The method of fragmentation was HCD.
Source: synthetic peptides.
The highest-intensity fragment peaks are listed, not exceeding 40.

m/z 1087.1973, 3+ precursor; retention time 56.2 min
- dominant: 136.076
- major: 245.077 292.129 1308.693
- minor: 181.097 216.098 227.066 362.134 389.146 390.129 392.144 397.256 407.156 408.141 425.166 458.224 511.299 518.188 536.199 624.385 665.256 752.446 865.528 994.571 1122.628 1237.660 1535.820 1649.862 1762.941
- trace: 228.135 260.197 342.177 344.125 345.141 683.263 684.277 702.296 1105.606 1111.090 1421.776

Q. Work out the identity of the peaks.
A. 260.197 = y2, 397.256 = y3, 511.299 = y4, 624.385 = y5, 752.446 = y6, 865.528 = y7, 994.571 = y8, 1122.628 = y9, 1237.660 = y10, 1308.693 = y11, 1421.776 = y12, 1535.820 = y13, 1649.862 = y14, 1762.941 = y15, 245.077 = b2, 408.141 = b3, 536.199 = b4, 683.263 = b5, 1105.606 = y9-NH3, 227.066 = b2-H2O, 390.129 = b3-H2O, 518.188 = b4-H2O, 665.256 = b5-H2O, 216.098 = internal-NT, 228.135 = internal-LN, 292.129 = internal-YQ, 342.177 = internal-LNN, 345.141 = internal-NTE, 392.144 = internal-FDE, 407.156 = internal-DYQ, 458.224 = internal-ELNT, 136.076 = imm(Y)

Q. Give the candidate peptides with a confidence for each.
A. EDYQFDELNTEILNNLADQELQLNHLK, 99%